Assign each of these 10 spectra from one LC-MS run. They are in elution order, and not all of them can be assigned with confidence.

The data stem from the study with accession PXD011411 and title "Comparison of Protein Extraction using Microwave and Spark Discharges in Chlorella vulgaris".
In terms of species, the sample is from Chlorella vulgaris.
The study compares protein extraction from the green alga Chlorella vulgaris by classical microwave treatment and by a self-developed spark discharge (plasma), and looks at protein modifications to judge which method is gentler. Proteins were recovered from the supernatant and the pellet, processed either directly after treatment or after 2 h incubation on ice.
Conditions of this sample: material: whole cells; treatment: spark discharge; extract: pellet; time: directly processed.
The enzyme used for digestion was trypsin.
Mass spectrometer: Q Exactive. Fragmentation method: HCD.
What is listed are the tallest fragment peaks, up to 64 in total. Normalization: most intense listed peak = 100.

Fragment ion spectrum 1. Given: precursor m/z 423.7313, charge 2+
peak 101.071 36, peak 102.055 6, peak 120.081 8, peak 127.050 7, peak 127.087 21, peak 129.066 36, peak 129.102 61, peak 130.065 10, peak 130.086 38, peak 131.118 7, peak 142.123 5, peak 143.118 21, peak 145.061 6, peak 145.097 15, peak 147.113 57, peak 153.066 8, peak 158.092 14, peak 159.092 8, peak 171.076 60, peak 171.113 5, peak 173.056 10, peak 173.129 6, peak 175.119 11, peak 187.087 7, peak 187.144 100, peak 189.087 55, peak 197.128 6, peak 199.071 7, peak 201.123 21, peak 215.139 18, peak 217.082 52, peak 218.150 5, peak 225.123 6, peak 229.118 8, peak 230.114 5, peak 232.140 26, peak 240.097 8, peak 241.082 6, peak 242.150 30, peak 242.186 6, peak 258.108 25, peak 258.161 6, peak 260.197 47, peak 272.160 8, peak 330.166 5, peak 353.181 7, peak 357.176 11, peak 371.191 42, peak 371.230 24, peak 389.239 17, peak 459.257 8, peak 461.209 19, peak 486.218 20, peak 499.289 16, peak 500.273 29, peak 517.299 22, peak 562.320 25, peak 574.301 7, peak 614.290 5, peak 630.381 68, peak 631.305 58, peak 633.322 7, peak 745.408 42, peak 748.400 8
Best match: TIGLGGDGR selected as M+1 (0.85)
Ions assigned: y1 (175.12); y2 (232.14); y5 (461.21); b2 (215.14); b3 (272.16); b6 (499.29); y1-NH3 (158.09); y7-NH3 (614.29); b2-H2O (197.13); a2 (187.14)

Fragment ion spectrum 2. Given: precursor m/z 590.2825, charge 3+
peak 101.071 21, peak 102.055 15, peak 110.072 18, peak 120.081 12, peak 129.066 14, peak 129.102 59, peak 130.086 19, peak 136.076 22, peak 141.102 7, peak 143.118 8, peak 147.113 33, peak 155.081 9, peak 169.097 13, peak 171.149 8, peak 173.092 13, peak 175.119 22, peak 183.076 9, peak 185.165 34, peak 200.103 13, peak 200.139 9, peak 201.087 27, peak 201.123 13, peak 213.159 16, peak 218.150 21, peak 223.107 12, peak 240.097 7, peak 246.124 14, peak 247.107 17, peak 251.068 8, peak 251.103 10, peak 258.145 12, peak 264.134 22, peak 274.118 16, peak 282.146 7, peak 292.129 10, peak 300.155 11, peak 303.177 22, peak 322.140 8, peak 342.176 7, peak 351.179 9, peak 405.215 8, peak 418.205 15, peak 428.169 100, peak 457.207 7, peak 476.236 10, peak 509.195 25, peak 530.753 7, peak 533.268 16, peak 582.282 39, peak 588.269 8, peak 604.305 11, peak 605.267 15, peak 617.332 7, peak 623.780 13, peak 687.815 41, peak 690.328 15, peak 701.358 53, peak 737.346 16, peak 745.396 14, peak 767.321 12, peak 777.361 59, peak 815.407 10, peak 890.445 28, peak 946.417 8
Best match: VLSYAAM(ox)NSNPATQER selected as M+1 (0.90)
Ions assigned: y1 (175.12); y4 (533.27); y5 (604.31); y6 (701.36); y6++ (351.18); y7 (815.41); b2 (213.16); y6-H2O++ (342.18); a2 (185.17); Imm-Q (101.07); Imm-E (102.06); Imm-Y (136.08)

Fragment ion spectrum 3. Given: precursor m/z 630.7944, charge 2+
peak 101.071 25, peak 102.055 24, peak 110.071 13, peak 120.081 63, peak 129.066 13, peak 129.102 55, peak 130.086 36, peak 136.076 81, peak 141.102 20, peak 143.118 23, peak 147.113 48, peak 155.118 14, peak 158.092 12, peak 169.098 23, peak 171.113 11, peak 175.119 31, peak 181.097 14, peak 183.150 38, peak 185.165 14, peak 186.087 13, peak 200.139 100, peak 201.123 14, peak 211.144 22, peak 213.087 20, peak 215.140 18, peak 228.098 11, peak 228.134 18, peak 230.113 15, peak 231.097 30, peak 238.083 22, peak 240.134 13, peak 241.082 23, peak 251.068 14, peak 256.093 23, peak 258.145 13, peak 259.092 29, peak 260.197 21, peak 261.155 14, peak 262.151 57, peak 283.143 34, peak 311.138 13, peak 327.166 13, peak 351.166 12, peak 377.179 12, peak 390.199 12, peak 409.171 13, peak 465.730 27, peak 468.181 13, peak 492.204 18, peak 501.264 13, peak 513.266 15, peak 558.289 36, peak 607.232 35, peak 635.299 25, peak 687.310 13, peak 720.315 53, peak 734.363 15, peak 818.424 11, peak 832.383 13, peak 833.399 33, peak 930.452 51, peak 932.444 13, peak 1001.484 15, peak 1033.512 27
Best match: EEAPLLDDDSR selected as M+1 (0.99)
Ions assigned: y1 (175.12); y2 (262.15); y3 (377.18); y4 (492.20); y5 (607.23); y6 (720.32); y7 (833.40); y8 (930.45); y8++ (465.73); y9 (1001.48); b2 (259.09); y1-NH3 (158.09); b2-H2O (241.08); b4-H2O (409.17); a1 (102.06); a2 (231.10)

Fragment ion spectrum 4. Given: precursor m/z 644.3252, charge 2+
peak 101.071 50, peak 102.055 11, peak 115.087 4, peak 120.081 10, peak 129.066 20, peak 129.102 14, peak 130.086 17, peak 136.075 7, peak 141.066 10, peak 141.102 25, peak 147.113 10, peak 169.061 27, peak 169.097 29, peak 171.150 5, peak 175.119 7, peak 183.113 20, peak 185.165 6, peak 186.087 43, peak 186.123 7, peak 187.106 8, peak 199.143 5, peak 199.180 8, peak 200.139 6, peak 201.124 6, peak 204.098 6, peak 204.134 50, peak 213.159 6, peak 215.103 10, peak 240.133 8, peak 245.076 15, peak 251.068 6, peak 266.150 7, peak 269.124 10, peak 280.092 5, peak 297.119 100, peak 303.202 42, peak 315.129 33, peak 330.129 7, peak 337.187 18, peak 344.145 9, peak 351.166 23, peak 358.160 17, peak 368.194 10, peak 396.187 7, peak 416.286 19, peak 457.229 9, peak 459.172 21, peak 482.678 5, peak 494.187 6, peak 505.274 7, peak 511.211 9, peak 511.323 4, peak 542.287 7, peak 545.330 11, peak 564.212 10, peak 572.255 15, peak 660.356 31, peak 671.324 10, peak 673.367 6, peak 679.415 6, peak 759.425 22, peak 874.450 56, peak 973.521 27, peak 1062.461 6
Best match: not identified

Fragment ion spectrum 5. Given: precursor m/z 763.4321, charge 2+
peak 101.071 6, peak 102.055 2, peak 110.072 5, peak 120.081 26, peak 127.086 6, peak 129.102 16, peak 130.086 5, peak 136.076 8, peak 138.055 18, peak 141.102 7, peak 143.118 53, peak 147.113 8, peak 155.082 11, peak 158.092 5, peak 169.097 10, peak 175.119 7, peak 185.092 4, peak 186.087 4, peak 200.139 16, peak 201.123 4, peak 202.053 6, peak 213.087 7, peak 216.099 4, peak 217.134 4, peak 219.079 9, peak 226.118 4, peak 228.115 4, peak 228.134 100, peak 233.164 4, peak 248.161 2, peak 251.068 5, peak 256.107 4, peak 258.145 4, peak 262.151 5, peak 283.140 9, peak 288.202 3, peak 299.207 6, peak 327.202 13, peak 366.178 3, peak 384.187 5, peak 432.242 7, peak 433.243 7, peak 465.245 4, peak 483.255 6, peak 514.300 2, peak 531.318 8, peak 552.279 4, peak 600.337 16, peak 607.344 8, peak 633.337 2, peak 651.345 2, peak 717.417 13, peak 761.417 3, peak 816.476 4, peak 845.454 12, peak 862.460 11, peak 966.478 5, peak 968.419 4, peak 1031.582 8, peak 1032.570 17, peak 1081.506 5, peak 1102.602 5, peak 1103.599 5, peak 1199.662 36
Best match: (cam)-LGVPANTVSVVGVEK (0.70)
Ions assigned: y1 (147.11); y4 (432.24); y5 (531.32); y7 (717.42); y8 (816.48); y10 (1031.58); y11 (1102.60); y12 (1199.66); y12++ (600.34); b2 (228.13); b3 (327.20); y1-H2O (129.10); y1-NH3 (130.09); y2-H2O (258.15); a1 (143.12); a2 (200.14); a3 (299.21); PA-CO internal (141.10); AN-CO internal (158.09); PA internal (169.10); AN internal (186.09); TV internal (201.12); NT internal (216.10); PAN internal (283.14); PANT internal (384.19); PANTV internal (483.26); Imm-E (102.06); y11 13C (1103.60)

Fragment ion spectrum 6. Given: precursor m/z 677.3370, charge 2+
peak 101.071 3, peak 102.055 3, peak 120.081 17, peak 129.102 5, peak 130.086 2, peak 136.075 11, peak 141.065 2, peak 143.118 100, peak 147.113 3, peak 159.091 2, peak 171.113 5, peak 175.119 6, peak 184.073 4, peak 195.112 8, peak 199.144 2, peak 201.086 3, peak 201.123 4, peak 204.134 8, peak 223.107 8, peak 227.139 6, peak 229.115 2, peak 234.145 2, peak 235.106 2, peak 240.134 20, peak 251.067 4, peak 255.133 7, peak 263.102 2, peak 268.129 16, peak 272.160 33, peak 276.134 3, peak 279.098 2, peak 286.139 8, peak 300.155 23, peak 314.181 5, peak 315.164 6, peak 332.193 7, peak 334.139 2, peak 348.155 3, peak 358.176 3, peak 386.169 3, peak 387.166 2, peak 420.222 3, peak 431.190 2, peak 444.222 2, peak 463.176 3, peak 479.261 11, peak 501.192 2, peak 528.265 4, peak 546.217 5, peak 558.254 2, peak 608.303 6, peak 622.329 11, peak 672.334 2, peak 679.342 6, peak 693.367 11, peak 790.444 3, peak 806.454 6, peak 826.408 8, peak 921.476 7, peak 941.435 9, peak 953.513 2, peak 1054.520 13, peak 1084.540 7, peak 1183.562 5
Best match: (cam)-LELDFAEFQGK (0.85)
Ions assigned: y1 (147.11); y2 (204.13); y3 (332.19); y4 (479.26); y5 (608.30); y6 (679.34); y7 (826.41); y8 (941.44); y9 (1054.52); y10 (1183.56); b1 (171.11); b2 (300.16); b4 (528.27); y1-H2O (129.10); y1-NH3 (130.09); y3-H2O (314.18); y3-NH3 (315.16); a1 (143.12); a2 (272.16); AE internal (201.09); DF-CO internal (235.11); DF internal (263.10); FQ internal (276.13); DFA internal (334.14); FAE internal (348.16); Imm-Q (101.07); Imm-E (102.06); Imm-F (120.08)

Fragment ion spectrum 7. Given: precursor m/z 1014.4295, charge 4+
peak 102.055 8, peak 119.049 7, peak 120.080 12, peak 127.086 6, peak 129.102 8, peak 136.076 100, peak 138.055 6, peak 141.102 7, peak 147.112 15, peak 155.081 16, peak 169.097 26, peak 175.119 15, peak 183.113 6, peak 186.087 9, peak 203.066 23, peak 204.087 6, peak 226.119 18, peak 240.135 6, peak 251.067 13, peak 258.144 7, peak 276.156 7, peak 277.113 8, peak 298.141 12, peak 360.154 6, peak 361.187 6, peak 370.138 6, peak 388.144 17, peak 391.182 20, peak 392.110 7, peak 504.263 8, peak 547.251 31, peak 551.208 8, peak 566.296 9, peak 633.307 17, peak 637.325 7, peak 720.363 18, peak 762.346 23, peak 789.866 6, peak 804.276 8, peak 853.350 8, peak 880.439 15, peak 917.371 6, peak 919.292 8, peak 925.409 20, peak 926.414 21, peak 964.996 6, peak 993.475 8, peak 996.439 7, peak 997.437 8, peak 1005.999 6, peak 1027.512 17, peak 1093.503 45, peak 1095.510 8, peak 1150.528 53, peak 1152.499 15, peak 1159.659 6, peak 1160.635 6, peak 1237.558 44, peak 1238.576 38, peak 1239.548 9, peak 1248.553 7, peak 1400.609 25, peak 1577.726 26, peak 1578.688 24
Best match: SDGQYFSVQHVSLEPAEDDM(ox)EDSAYSGPAYEELDEK selected as M+1 (0.85)
Ions assigned: y1 (147.11); y2 (276.16); y3 (391.18); y4 (504.26); y5 (633.31); y6 (762.35); y7 (925.41); y8 (996.44); y9 (1093.50); y9++ (547.25); y10 (1150.53); y11 (1237.56); y12 (1400.61); b2 (203.07); b4 (388.14); b5 (551.21); b11 (1248.55); b14 (1577.73); y1-H2O (129.10); y2-H2O (258.14); b4-H2O (370.14); GP-CO internal (127.09); PA-CO internal (141.10); GP internal (155.08); PA internal (169.10); GQ internal (186.09); GPA internal (226.12); EPA internal (298.14); DM(ox)E internal (392.11); Imm-E (102.06); Imm-F (120.08); Imm-Y (136.08); y7 13C (926.41); y8 13C (997.44)

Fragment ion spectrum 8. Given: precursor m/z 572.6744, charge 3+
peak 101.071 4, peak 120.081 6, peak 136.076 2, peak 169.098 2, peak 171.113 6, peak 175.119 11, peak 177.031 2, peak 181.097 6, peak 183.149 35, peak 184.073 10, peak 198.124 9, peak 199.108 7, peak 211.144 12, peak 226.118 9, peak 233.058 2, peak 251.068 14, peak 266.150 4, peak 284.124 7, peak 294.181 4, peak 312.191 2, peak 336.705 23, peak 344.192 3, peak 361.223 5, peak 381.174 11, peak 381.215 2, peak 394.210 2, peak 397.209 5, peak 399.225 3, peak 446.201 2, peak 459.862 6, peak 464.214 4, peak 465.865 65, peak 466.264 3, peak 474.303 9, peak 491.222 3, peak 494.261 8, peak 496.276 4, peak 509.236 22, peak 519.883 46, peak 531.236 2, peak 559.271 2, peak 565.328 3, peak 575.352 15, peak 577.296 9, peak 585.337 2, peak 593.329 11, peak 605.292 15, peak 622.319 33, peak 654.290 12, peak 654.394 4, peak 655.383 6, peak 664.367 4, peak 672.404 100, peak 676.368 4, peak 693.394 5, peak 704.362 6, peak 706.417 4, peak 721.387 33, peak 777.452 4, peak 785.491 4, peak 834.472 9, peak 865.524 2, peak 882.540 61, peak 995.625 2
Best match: (cam)-APPADLVIPIPTISVR (0.70)
Ions assigned: y1 (175.12); y3 (361.22); y4 (474.30); y5 (575.35); y6 (672.40); y6++ (336.71); y7 (785.49); y8 (882.54); y9 (995.63); b2 (226.12); b4 (394.21); b5 (509.24); b6 (622.32); b7 (721.39); b8 (834.47); y3-NH3 (344.19); y6-H2O (654.39); y6-NH3 (655.38); b5-H2O (491.22); a1 (101.07); a2 (198.12); a7 (693.39); PA internal (169.10); PT-CO internal (171.11); PT-H2O internal (181.10); IP-CO internal (183.15); PT internal (199.11); IP internal (211.14); PPA internal (266.15); PAD internal (284.12); IPT-H2O internal (294.18); IPT internal (312.19); PPAD internal (381.17); PADL internal (397.21); ADLV internal (399.23); PPADL internal (494.26); PADLV internal (496.28); PPADLV internal (593.33)

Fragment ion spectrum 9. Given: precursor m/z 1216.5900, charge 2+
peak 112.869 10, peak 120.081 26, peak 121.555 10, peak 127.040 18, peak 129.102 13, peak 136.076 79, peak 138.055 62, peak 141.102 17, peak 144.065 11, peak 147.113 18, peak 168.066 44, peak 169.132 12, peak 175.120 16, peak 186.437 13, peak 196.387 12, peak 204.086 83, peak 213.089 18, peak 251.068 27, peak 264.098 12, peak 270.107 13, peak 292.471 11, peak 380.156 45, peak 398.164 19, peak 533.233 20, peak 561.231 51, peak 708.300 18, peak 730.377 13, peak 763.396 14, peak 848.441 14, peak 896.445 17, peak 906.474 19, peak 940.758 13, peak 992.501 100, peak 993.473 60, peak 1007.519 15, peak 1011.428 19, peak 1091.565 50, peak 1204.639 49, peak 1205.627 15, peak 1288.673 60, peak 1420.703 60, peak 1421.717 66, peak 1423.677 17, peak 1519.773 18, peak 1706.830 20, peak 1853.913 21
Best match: EAGTGYFDAVSEIVSGGQSSTGALK selected as M+1 (0.90)
Ions assigned: y1 (147.11); y9 (848.44); y11 (992.50); y12 (1091.57); y13 (1204.64); y15 (1420.70); y16 (1519.77); b10 (1011.43); y1-H2O (129.10); b5-H2O (398.16); b6-H2O (561.23); b7-H2O (708.30); Imm-F (120.08); Imm-Y (136.08); y15 13C (1421.72)

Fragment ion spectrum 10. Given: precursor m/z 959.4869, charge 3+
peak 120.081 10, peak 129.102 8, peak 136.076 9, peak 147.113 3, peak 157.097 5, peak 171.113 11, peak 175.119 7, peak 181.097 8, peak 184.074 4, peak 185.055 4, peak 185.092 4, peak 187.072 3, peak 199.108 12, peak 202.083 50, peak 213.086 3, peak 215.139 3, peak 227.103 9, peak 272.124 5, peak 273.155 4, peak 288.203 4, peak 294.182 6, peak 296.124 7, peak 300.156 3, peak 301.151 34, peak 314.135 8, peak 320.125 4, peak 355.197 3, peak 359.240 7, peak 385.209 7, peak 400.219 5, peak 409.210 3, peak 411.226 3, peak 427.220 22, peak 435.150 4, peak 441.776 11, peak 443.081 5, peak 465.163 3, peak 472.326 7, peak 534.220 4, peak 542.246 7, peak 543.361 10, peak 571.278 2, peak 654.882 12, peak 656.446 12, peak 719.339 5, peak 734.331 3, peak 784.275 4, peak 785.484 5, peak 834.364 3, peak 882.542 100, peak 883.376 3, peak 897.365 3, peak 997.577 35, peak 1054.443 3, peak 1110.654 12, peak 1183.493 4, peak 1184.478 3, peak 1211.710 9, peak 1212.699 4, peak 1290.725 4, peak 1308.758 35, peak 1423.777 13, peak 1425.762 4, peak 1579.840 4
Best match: SNVVDGFDYGELGVDPTLDPELALALR selected as M+1 (0.99)
Ions assigned: y1 (175.12); y2 (288.20); y3 (359.24); y4 (472.33); y5 (543.36); y6 (656.45); y7 (785.48); y8 (882.54); y8++ (441.78); y9 (997.58); y10 (1110.65); y11 (1211.71); y12 (1308.76); y12++ (654.88); y13 (1423.78); b2 (202.08); b3 (301.15); b4 (400.22); b7 (719.34); b8 (834.36); b10 (1054.44); b11 (1183.49); b2-H2O (184.07); b2-NH3 (185.06); a3 (273.16); GV-CO internal (129.10); GV internal (157.10); LG internal (171.11); PT-H2O internal (181.10); DP-CO internal (185.09); GE internal (187.07); PT internal (199.11); DP internal (213.09); TL internal (215.14); PE internal (227.10); VDG internal (272.12); DPT-H2O internal (296.12); GEL internal (300.16); DPT internal (314.14); DGF internal (320.13); LGVD internal (385.21); PELA internal (411.23); DPTL internal (427.22); DGFD internal (435.15); DYGE internal (465.16); Imm-F (120.08); Imm-Y (136.08)